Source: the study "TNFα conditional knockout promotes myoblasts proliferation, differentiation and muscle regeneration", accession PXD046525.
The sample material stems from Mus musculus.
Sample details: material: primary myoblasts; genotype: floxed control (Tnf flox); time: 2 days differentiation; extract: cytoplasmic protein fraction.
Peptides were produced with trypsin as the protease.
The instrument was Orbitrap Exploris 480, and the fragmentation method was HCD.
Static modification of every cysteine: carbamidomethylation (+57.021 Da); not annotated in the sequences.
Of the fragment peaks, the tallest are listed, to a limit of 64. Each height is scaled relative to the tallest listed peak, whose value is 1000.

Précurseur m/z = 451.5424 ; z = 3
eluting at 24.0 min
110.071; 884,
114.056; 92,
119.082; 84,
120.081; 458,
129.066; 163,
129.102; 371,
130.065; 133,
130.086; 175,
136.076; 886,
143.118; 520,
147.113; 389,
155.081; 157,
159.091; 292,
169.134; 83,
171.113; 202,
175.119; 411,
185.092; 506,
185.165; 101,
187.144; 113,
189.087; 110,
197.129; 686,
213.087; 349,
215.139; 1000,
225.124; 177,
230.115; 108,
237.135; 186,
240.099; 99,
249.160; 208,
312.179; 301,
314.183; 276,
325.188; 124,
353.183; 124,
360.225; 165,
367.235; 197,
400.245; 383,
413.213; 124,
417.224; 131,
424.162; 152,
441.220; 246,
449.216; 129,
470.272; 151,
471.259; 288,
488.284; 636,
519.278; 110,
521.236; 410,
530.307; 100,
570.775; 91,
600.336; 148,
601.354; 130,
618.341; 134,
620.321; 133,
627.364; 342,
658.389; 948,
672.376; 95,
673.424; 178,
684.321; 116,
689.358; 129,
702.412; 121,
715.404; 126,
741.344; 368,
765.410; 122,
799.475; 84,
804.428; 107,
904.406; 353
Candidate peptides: {"(+26.02)-DAVHYGGWEHR": "70%", "something unlisted": "30%"}
Neutral mass: 1351.605 Da
Assigned peaks: 110.071 imm H, 114.056 a1, 136.076 imm Y, 159.091 imm W, 175.119 y1, 185.092 a2, 213.087 b2, 312.179 y2, 441.220 y3, 449.216 b4, 521.236 y8++, 570.775 y9++, 684.321 y5, 741.344 y6, 904.406 y7